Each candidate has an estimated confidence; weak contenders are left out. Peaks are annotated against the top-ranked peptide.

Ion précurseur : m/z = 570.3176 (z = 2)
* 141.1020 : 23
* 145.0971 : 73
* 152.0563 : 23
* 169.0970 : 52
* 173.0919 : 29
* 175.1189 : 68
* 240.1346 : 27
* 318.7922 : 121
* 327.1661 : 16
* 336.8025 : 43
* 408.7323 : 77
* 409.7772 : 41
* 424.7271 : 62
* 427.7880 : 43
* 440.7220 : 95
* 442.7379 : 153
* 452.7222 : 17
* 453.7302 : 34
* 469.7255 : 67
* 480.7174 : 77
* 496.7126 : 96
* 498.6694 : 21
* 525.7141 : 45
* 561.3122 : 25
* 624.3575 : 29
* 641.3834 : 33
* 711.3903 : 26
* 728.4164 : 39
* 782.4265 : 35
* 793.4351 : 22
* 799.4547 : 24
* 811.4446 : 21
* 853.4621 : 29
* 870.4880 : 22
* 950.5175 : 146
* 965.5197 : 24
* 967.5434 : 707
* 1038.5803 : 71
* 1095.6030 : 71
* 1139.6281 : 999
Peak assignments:
- y1, 175.1189
- y5, 641.3834
- y6, 728.4164
- y7, 799.4547
- y8, 870.4880
- y9, 967.5434
- y10, 1038.5803
- b2, 173.0919
- b10, 965.5197
- y5-17, 624.3575
- y6-17, 711.3903
- y7-17, 782.4265
- y8-17, 853.4621
- y9-17, 950.5175
- a2, 145.0971
- parent-18^2, 561.3122
- parent, 1139.6281
- internal-APA, 240.1346
- internal-PAAS, 327.1661
Suggested sequence: TAPAASPNVRR, confident
Modifications: none | Monoisotopic mass: 1138.6207 Da | Precursor error: -0.0 ppm | Bonds covered: 7 of 10 | Organism: Homo sapiens | Observed mass: 1138.621 Da | Cleavage: one end was not made by the enzyme | Order not fixed by the main ion series: P7-R10

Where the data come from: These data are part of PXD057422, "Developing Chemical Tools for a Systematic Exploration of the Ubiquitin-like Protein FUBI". Species: Homo sapiens. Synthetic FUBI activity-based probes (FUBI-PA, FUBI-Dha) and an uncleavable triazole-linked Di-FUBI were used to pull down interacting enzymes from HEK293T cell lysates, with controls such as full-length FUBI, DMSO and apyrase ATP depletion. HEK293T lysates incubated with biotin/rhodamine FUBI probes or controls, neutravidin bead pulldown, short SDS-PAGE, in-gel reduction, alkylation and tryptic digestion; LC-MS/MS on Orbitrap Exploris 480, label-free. Sample details: strain: HEK293T; material: cell lysate pulldown; extract: neutravidin affinity pulldown. The digest was prepared with trypsin. Instrument used: Orbitrap Exploris 480. Fragment peaks have been charge-reduced to 1+ wherever their charge could be determined.